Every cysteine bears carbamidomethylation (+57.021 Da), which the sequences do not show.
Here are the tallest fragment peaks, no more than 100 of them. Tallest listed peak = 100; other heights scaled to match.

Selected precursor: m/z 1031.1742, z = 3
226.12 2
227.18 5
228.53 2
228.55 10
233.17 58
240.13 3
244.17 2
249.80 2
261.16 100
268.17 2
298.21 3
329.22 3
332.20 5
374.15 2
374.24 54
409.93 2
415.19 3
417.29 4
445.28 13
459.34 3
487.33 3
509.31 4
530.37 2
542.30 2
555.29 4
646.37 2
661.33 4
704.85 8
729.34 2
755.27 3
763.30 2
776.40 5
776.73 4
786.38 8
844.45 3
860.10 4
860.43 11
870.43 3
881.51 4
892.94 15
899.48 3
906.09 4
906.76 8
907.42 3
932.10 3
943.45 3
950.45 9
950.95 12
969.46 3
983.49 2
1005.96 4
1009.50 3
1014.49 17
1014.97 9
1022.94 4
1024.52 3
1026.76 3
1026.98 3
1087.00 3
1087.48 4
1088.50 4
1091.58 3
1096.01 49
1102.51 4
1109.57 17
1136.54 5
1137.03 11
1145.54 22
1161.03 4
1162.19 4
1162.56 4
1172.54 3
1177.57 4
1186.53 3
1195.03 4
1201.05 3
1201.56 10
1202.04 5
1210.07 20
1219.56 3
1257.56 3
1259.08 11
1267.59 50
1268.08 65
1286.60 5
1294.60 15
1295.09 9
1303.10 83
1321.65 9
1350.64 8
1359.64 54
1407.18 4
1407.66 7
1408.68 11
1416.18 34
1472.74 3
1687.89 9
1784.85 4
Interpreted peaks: 509.31 y4 | 646.37 y5 | 1109.57 y8 | 555.29 y8(2+) | 1321.65 y10 | 661.33 y10(2+) | 1408.68 y11 | 704.85 y11(2+) | 786.38 y12(2+) | 1784.85 y14 | 892.94 y14(2+) | 950.45 y15(2+) | 1014.49 y16(2+) | 1096.01 y17(2+) | 1145.54 y18(2+) | 1210.07 y19(2+) | 1267.59 y20(2+) | 1303.10 y21(2+) | 1359.64 y22(2+) | 906.76 y22(3+) | 1416.18 y23(2+) | 261.16 b2 | 374.24 b3 | 487.33 b4 | 776.40 y6-NH3 | 1091.58 y8-H2O | 1005.96 y16-NH3(2+) | 1087.00 y17-H2O(2+) | 1087.48 y17-NH3(2+) | 1136.54 y18-H2O(2+) | 1137.03 y18-NH3(2+) | 1201.05 y19-H2O(2+) | 1201.56 y19-NH3(2+) | 1259.08 y20-NH3(2+) | 1294.60 y21-NH3(2+) | 1350.64 y22-H2O(2+) | 1407.18 y23-H2O(2+) | 1407.66 y23-NH3(2+) | 233.17 a2 | 459.34 a4 | 227.18 int LL | 298.21 int LLA | 415.19 int ADEV | 445.28 int FLLA | 950.95 y15(2+) M+1
Peptide call: LFLLADEVYQDNVYSPDCRFHSFKK, confident, 99%
Elemental formula: C142H207N35O41S
Monoisotopic mass: 3090.4909 Da
Precursor mass error: +3.2 ppm
Matched intensity: 75%
Source protein: Alanine aminotransferase 2 (Gpt2, Q8BGT5)
Residues: 293-317
Species: Mus musculus
Precursor neutral mass: 3090.501 Da
Order taken from the database: L1-F2, N12-V13, P16-D17, C18-F20, S22-K25

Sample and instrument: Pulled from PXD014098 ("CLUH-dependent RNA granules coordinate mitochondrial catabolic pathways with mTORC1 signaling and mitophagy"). The sample was sourced from Mus musculus. Experimental condition: material: primary hepatocytes; genotype: liver-specific Cluh knockout. Digestion: trypsin. Mass spectrometer: Q Exactive. Fragmentation method: HCD.